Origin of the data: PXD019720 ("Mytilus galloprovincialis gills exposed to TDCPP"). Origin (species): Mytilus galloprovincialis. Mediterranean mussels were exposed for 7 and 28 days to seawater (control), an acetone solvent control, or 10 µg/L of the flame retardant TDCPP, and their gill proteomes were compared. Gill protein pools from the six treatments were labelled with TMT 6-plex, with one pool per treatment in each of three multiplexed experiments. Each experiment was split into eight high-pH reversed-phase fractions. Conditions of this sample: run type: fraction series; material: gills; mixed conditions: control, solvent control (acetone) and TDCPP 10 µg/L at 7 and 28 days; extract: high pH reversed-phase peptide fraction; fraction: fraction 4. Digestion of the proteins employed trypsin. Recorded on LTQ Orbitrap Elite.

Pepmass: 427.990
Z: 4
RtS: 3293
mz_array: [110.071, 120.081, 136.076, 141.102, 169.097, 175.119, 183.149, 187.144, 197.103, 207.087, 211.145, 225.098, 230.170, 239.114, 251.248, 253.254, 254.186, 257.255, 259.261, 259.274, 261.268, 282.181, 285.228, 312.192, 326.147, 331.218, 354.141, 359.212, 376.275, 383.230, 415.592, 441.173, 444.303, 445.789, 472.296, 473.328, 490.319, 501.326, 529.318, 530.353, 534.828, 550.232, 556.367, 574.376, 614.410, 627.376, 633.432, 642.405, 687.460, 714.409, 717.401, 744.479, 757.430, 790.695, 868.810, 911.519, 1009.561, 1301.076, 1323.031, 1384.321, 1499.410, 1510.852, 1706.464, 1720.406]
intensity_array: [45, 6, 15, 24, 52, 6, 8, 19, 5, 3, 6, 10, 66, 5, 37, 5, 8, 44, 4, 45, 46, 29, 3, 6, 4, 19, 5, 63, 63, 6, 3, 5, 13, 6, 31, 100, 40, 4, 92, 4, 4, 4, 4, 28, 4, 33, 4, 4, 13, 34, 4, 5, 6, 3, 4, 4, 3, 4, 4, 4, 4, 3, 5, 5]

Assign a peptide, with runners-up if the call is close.
[TMT6plex]-ELGLDTHSHNK[TMT6plex] 99%

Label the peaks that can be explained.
{"immonium H": 110.071, "tag ion": 230.170, "internal THS": 326.147, "a1": 331.218, "internal DTH": 354.141, "b1": 359.212, "y1": 376.275, "internal DTHS": 441.173, "a2": 444.303, "b2": 472.296, "y2": 490.319, "a3": 501.326, "b3": 529.318, "a4": 614.410, "y3": 627.376, "b4": 642.405, "y4": 714.409, "b5": 757.430}

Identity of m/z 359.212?
m/z 359.212 = b1; the first residue (E), charge 1+.

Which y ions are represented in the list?
y1, y2, y3 and y4.